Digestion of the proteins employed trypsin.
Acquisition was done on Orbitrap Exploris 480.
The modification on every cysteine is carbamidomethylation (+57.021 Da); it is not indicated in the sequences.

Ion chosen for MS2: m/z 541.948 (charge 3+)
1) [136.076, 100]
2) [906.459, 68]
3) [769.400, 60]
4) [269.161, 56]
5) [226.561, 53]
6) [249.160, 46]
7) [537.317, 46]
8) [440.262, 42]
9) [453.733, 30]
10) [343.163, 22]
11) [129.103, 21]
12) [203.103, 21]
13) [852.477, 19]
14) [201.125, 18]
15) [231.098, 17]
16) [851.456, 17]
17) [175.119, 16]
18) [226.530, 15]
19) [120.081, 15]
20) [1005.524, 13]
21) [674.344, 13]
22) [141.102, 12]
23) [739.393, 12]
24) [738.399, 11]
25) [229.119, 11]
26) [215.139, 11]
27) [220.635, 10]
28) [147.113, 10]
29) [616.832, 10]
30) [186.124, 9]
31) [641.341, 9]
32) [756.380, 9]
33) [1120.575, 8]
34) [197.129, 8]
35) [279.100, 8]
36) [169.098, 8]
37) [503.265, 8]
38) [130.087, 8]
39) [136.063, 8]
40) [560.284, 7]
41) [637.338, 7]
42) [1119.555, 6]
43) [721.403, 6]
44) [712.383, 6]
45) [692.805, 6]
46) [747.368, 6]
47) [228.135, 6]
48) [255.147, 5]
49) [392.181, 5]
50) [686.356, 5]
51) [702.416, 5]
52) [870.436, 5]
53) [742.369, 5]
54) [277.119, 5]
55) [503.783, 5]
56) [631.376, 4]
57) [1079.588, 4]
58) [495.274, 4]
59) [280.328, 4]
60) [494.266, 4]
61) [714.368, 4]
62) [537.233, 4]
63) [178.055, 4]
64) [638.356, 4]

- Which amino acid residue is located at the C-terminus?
  Arginine, i.e. R.

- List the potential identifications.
  LYDINVHGAFFTAR (almost certain, 99%)

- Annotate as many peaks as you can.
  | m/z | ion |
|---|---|
| 120.081 | F immonium |
| 136.076 | Y immonium |
| 175.119 | y1 |
| 201.125 | int DI-CO |
| 228.135 | int IN |
| 229.119 | int DI |
| 249.160 | a2 |
| 279.100 | int YD |
| 343.163 | int DIN |
| 392.181 | b3 |
| 453.733 | y8^2 |
| 494.266 | y4 |
| 503.265 | y9^2 |
| 560.284 | y10^2 |
| 616.832 | y11^2 |
| 641.341 | y5 |
| 674.344 | y12^2 |
| 712.383 | y6 |
| 747.368 | y13-NH3^2 |
| 769.400 | y7 |
| 906.459 | y8 |
| 1005.524 | y9 |
| 1119.555 | y10 |

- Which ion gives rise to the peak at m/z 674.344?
  What appears at m/z 674.344 is y12^2, namely the last 12 residues (DINVHGAFFTAR), charge 2+.

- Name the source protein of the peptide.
  NAD(P)-binding protein (DAEQUDRAFT_726082, A0A165QQB7, Daedalea quercina), residues 180 to 193 (not unique: other genes encoding it, 1).

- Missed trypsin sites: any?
  No missed cleavages.